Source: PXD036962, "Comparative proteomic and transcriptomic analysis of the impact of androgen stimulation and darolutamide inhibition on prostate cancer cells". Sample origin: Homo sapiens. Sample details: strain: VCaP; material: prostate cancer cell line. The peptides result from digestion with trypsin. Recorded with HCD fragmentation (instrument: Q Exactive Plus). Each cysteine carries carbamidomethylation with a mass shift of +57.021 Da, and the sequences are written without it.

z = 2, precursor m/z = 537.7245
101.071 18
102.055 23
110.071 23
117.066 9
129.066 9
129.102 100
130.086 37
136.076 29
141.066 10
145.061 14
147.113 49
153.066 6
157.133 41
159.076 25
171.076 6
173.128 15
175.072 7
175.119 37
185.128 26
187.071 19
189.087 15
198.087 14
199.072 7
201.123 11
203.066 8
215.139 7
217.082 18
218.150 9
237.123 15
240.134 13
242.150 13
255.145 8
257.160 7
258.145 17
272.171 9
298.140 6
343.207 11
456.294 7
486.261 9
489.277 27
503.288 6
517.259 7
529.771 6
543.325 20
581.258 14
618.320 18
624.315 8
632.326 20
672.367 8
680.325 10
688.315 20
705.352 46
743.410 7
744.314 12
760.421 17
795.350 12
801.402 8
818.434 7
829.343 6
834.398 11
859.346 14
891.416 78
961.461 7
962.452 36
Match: GSADYSM(+15.99)EAK
How sure: very high, 99%
Chemical formula: C43H67N11O19S | Error: +0.8 ppm | From protein: Transducin-like enhancer protein 3 (TLE3, Q04726) | Location: 216-225
Peak annotations: 147.113 y1+ +K, 218.150 y2+ +A, 581.258 y5+ +SM(+15.99)E, 744.314 y6+ +Y, 859.346 y7+ +D, 145.061 b2+ +GS, 129.102 y1-H2O+, 130.086 y1-NH3+, 201.123 y2-NH3+, 517.259 y5-CH4SO+, 680.325 y6-CH4SO+, 795.350 y7-CH4SO+, 198.087 b3-H2O+, 117.066 a2+, 102.055 imm(E), 136.076 imm(Y)